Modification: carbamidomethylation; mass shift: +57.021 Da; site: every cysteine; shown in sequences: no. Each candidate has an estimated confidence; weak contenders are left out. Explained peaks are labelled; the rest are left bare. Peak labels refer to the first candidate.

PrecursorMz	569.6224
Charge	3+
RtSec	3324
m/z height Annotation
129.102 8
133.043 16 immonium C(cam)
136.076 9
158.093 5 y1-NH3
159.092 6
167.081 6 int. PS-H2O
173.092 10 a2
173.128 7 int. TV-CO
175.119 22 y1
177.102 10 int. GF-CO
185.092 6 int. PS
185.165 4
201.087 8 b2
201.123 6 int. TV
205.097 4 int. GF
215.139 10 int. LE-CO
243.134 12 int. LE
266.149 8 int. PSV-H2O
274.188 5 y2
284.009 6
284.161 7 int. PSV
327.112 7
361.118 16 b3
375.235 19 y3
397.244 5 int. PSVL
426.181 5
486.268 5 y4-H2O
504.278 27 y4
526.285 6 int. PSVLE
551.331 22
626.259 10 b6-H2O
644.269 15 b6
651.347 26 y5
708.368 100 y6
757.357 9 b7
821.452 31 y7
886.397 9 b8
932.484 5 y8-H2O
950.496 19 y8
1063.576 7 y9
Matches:
* AECPSVLELGFETVR, probability 99%
Elemental formula: C74H119N19O25S
Error: +6.3 ppm
Explained intensity: 87%
Bonds covered: 11 of 14
Taxon: Homo sapiens
Precursor neutral mass: 1705.845 Da
Peptide ends: one end was not made by the enzyme
Residues whose order the peaks leave open: A1-E2, P4-V6

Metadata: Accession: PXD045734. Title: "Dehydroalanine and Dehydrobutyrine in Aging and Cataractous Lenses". Origin (species): Homo sapiens. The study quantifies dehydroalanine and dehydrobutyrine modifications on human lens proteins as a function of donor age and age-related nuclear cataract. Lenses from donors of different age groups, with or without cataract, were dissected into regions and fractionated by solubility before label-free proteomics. Recorded for this sample: material: lens fiber cells; extract: urea-insoluble fraction; lens region: inner nucleus. Proteolysis: trypsin. Setup: Q Exactive, HCD.